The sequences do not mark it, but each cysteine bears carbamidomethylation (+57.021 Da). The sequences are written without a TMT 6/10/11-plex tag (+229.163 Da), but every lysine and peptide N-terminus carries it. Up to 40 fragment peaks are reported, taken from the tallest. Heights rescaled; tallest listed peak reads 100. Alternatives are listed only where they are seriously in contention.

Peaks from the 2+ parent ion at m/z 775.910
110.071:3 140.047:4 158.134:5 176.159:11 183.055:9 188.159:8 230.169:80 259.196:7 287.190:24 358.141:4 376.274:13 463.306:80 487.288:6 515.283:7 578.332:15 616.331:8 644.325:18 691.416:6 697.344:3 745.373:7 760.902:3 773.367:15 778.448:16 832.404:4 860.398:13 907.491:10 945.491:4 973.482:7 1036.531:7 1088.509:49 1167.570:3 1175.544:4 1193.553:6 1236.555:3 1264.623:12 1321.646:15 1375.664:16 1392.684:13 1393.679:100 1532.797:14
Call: GPMEESIDSK
Match confidence: very strong, 99%
Modifications: only the fixed ones
Molecular formula: C60[13C]8H113N13[15N]2O23S
Calculated mass: 1549.8064 Da
Intensity explained: 66%
Bond coverage: 9 of 9
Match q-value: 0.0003
Protein match: PH domain-containing protein (NEMVEDRAFT_v1g239456, A7RMV2)
Residues: 171-180
Ion assignments:
| m/z | ion |
|---|---|
| 376.274 | y1 |
| 463.306 | y2 |
| 578.332 | y3 |
| 691.416 | y4 |
| 778.448 | y5 |
| 907.491 | y6 |
| 1036.531 | y7 |
| 1167.570 | y8 |
| 1264.623 | y9 |
| 287.190 | b1 |
| 515.283 | b3 |
| 644.325 | b4 |
| 773.367 | b5 |
| 860.398 | b6 |
| 973.482 | b7 |
| 1088.509 | b8 |
| 1175.544 | b9 |
| 259.196 | a1 |
| 487.288 | a3 |
| 616.331 | a4 |
| 745.373 | a5 |
| 832.404 | a6 |
| 945.491 | a7 |
| 358.141 | PME internal |
| 230.169 | tag ion |

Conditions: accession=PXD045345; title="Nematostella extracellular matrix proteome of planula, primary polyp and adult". Organism of origin: Nematostella vectensis. Sample conditions: material: decellularized mesoglea (extracellular matrix). Enzymatic digestion was performed using trypsin. Run on Q Exactive.